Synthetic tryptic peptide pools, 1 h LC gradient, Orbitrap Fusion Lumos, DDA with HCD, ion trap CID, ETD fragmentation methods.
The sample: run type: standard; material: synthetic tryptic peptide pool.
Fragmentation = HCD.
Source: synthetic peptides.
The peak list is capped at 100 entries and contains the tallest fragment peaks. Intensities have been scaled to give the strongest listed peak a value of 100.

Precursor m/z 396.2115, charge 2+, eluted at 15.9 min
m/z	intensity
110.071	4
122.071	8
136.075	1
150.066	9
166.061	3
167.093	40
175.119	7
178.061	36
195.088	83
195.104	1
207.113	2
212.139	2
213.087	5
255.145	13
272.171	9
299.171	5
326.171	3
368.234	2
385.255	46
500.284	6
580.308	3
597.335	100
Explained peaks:
m/z 597.335: y5
m/z 195.088: b2
m/z 385.255: y3
m/z 167.093: a2
m/z 255.145: y2-NH3
m/z 272.171: y2
m/z 175.119: y1
m/z 500.284: y4
m/z 299.171: y5^2
m/z 213.087: internal-PD
m/z 110.071: H immonium
m/z 326.171: internal-PDI
m/z 580.308: y5-NH3
Putative peptide: GHPDIPR
Match confidence: 50%
Alternative assignments: GHPDLPR 50%
These differ only by I and L, which have the same mass.